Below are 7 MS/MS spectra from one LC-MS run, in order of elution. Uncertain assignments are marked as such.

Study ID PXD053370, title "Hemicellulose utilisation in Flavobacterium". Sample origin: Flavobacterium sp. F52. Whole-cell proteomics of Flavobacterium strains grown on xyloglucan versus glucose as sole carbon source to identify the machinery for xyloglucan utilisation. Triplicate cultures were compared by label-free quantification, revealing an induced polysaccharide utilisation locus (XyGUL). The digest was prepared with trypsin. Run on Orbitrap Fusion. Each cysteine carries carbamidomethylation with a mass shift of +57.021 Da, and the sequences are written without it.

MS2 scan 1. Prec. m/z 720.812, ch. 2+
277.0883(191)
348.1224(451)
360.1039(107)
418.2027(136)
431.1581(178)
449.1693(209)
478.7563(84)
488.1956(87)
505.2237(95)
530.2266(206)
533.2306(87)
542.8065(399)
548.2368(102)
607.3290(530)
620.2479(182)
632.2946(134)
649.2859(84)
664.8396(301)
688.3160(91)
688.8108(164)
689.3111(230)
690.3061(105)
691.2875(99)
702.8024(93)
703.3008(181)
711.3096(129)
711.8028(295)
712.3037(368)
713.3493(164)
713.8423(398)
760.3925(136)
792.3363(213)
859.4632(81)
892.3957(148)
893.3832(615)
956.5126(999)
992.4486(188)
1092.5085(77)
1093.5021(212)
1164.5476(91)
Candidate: M(+15.99)EATVTTAN(+0.98)NDEK [good, 95%]
Share of listed intensity explained: 49%
Ion assignments: 893.38 is y8, 348.12 is b3, 712.30 is parent-17^2, 711.80 is parent-18^2, 689.31 is parent-64^2 13C, 792.34 is y7, 1093.50 is y10, 449.17 is b4, 530.23 is b5-18, 277.09 is b2, 992.45 is y9, 620.25 is y5, 431.16 is b4-18, 688.81 is parent-64^2, 548.24 is b5, 691.29 is y6, 505.22 is y4, 1164.55 is y11, 488.20 is y4-17, 649.29 is b6

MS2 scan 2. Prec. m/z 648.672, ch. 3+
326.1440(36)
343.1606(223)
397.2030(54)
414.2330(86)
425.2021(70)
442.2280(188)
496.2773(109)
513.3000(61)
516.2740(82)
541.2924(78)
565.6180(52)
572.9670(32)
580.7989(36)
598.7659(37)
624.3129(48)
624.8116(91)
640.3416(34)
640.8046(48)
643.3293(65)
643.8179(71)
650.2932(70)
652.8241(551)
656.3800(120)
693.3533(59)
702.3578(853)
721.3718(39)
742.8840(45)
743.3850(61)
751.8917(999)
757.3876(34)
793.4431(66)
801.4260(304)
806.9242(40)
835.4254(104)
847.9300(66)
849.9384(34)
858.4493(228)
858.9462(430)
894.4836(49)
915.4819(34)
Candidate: NLN(+0.98)VVVGSEHTHGAQKPR [tentative, 60%] or N(+0.98)LNVVVGSEHTHGAQKPR [speculative, 35%]
Localization is not certain.
Ion assignments, taking the likeliest candidate: 751.89 is y14^2, 702.36 is y13^2, 652.82 is y12^2, 858.95 is y16^2, 801.43 is y15^2, 343.16 is b3, 442.23 is b4, 656.38 is y6, 414.23 is a4, 516.27 is y9^2, 541.29 is b5, 643.82 is y12-18^2, 425.20 is b4-17, 793.44 is y7, 513.30 is a5, 743.39 is y14-17^2, 693.35 is y13-18^2, 894.48 is y8, 624.31 is y11^2, 742.88 is y14-18^2, 580.80 is y10^2, 915.48 is y17^2, 849.94 is y16-18^2

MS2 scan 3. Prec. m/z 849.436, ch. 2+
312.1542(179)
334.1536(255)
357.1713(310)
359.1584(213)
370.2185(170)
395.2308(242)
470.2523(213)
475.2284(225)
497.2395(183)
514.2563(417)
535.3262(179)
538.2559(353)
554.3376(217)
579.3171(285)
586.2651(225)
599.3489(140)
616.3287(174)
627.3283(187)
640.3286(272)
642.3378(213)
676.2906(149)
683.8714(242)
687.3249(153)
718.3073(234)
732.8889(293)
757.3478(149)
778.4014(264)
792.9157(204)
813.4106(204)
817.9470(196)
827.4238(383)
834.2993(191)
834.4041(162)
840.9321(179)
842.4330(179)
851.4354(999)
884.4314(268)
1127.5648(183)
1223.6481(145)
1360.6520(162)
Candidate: N(+0.98)QLLTATAGEAIMAHR [good, 85%] or NQ(+0.98)LLTATAGEAIMAHR [speculative, 10%]
Localization is not certain.
Share of listed intensity explained: 25%
Ion assignments, taking the likeliest candidate: 514.26 is y4, 827.42 is y7, 357.17 is b3, 884.43 is y8, 470.25 is b4, 642.34 is b6, 627.33 is y5, 1127.56 is y11, 840.93 is parent-17^2

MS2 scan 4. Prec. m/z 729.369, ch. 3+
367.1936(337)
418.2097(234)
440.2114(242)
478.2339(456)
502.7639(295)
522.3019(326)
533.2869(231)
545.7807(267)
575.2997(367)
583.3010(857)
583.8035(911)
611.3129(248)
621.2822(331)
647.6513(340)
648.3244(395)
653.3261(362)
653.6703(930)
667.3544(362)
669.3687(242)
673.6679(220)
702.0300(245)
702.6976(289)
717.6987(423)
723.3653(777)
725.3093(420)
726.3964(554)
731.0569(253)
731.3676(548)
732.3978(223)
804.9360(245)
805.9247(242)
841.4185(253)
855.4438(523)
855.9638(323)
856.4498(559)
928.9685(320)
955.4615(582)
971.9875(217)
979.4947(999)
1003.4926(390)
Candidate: EVTM(+15.99)TFKPAPINN(+0.98)GFTFVR [firm, 99%]
Share of listed intensity explained: 54%
Ion assignments: 979.49 is y17^2, 583.80 is y10^2 13C, 583.30 is y10^2, 723.37 is parent-18^3, 955.46 is y8, 726.40 is y6, 855.44 is y15^2, 478.23 is y8^2, 725.31 is b6, 1003.49 is b9-18, 653.33 is y17^3, 667.35 is y12^2, 522.30 is y4, 928.97 is y16^2, 841.42 is y7, 804.94 is y14^2, 440.21 is int PINN(+0.98), 669.37 is y5

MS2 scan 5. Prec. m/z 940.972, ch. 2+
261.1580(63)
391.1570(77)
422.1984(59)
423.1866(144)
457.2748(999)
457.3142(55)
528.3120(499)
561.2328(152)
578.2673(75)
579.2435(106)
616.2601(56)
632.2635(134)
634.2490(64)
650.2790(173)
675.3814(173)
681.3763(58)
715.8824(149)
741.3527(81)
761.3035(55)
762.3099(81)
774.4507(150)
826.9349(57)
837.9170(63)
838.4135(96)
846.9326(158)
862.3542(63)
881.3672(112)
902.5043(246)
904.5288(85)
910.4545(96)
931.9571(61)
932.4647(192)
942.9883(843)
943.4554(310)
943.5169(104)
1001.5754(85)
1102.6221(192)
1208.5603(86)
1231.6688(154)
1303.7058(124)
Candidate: TSN(+0.98)FQAETVQVFAPVNK [good, 85%] or TSNFQ(+0.98)AETVQVFAPVNK [speculative, 10%]
Localization is not certain.
Share of listed intensity explained: 61%
Ion assignments, taking the likeliest candidate: 457.27 is y4, 528.31 is y5, 902.50 is y8, 932.46 is parent-17^2, 1102.62 is y10, 650.28 is b6, 675.38 is y6, 846.93 is y15^2, 1231.67 is y11, 561.23 is b5-18, 774.45 is y7, 715.88 is y13^2, 632.26 is b6-18, 579.24 is b5, 838.41 is y15-17^2, 1001.58 is y9, 261.16 is y2, 862.35 is b8-18, 837.92 is y15-18^2, 931.96 is parent-18^2, 761.30 is b7-18

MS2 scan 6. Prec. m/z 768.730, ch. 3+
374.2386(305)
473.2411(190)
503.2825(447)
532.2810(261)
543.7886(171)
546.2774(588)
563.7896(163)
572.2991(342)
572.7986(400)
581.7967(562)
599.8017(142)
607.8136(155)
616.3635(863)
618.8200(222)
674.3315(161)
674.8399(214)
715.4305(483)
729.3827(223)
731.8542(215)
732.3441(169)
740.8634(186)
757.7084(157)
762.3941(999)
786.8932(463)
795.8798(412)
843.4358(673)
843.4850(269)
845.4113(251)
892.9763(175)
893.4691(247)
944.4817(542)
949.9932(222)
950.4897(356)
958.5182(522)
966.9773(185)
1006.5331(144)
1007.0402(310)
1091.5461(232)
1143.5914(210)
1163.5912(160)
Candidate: QYLN(+0.98)VLDAETGKPIWEDAIK [tentative, 55%] or Q(+0.98)YLNVLDAETGKPIWEDAIK [speculative, 15%] or QYLNVLDAETGKPIWEDAIK via the M+1 peak [speculative, 15%]
Ion assignments, taking the likeliest candidate: 843.44 is y15^2, 786.89 is y14^2, 950.49 is y17^2, 1007.04 is y18^2, 729.38 is y13^2, 892.98 is y16^2

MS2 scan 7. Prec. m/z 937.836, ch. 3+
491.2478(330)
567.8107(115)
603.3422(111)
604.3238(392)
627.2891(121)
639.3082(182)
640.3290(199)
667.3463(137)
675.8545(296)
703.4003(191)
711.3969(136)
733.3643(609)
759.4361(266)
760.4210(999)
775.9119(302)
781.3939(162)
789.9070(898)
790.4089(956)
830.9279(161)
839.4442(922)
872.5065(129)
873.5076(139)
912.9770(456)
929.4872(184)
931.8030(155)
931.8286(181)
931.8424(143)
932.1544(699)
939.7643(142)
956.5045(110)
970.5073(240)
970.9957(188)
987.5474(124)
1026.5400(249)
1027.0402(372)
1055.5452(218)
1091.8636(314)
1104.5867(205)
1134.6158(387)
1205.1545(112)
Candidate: LVGEALQKDPNNADLVFNLGVLSAN(+0.98)AK [good, 90%]
Share of listed intensity explained: 78%
Ion assignments: 760.42 is y8, 790.41 is b15^2 13C, 839.44 is b16^2, 789.91 is b15^2, 932.15 is parent-17^3, 733.36 is b14^2, 912.98 is b17^2, 604.32 is y6, 1134.62 is y11, 1027.04 is b19^2 13C, 491.25 is y5, 675.85 is b13^2, 1026.54 is b19^2, 1104.59 is b21^2, 640.33 is b12^2, 703.40 is y7, 929.49 is y18^2, 931.83 is parent-18^3, 781.39 is b15-17^2, 830.93 is b16-17^2, 873.51 is y9, 667.35 is b13-17^2, 711.40 is b7, 987.55 is y10, 567.81 is y11^2